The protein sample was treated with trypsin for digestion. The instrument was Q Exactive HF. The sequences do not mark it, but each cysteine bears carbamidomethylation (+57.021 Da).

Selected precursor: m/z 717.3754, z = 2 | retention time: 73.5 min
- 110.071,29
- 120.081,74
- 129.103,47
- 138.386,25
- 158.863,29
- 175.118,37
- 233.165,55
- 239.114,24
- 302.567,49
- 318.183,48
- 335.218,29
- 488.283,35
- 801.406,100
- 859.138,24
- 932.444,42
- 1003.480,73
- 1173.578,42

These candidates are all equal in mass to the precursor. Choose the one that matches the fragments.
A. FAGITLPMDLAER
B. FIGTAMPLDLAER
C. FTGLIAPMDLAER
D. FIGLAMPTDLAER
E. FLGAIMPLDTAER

The answer is D. Ion types: b and y; matched: 2 for A, 4 for B, 2 for C, 7 for D and 5 for E.

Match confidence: high, 99%
Peaks accounted for: 801.41 y7 | 120.08 immonium F | 1003.48 y9 | 233.17 a2 | 318.18 b3 | 932.44 y8 | 1173.58 y11 | 175.12 y1 | 488.28 y4